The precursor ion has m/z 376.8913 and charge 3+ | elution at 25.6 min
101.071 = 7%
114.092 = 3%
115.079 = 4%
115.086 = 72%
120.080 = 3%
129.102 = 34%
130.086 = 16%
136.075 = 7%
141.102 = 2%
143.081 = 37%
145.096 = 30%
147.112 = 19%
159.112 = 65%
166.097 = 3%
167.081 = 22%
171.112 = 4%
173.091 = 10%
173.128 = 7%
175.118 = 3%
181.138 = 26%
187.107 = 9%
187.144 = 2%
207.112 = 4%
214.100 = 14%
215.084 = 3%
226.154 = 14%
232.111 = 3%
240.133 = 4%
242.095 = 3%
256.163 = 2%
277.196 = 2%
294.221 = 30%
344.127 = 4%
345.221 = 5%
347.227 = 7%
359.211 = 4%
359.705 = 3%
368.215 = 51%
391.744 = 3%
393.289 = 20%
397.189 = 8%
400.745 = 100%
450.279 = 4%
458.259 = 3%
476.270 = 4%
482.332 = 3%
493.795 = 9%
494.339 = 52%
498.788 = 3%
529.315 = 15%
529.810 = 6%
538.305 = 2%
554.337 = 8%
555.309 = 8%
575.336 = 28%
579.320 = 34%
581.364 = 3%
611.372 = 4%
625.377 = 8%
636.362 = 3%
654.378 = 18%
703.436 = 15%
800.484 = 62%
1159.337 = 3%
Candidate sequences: {"AASVPKVETVK": "99%"}
Modifications: none; Intensity explained: 57%; Protein's organism: Homo sapiens; Neutral mass: 1127.652 Da
Explained peaks:
101.071 = 7% none
114.092 = 3% none
115.079 = 4% y(2)-NH3 2+
115.086 = 72% a(2)
120.080 = 3% none
129.102 = 34% y(1)-H2O
130.086 = 16% y(1)-NH3
136.075 = 7% none
141.102 = 2% none
143.081 = 37% b(2)
145.096 = 30% none
147.112 = 19% y(1)
159.112 = 65% SV-CO internal
166.097 = 3% none
167.081 = 22% none
171.112 = 4% none
173.091 = 10% none
173.128 = 7% none
175.118 = 3% none
181.138 = 26% none
187.107 = 9% SV internal
187.144 = 2% none
207.112 = 4% none
214.100 = 14% none
215.084 = 3% none
226.154 = 14% PK internal
232.111 = 3% none
240.133 = 4% none
242.095 = 3% none
256.163 = 2% none
277.196 = 2% none
294.221 = 30% none
344.127 = 4% none
345.221 = 5% none
347.227 = 7% y(3)
359.211 = 4% none
359.705 = 3% none
368.215 = 51% none
391.744 = 3% y(7)-H2O 2+
393.289 = 20% none
397.189 = 8% none
400.745 = 100% y(7) 2+
450.279 = 4% y(8) 2+
458.259 = 3% y(4)-H2O
476.270 = 4% y(4)
482.332 = 3% none
493.795 = 9% y(9) 2+
494.339 = 52% none
498.788 = 3% none
529.315 = 15% y(10) 2+
529.810 = 6% none
538.305 = 2% none
554.337 = 8% none
555.309 = 8% PKVET internal
575.336 = 28% y(5)
579.320 = 34% none
581.364 = 3% none
611.372 = 4% none
625.377 = 8% none
636.362 = 3% b(7)-NH3
654.378 = 18% PKVETV internal
703.436 = 15% y(6)
800.484 = 62% y(7)
1159.337 = 3% none

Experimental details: Origin (species): Homo sapiens. Experimental condition: extract: whole proteome; method: triplex SILAC (light/medium/heavy), basic reversed-phase fractionation, Q Exactive; silac mix: light lenalidomide 1 uM, medium lenalidomide 10 uM, heavy DMSO; fraction: 17. Protease: trypsin. Frag. method: HCD.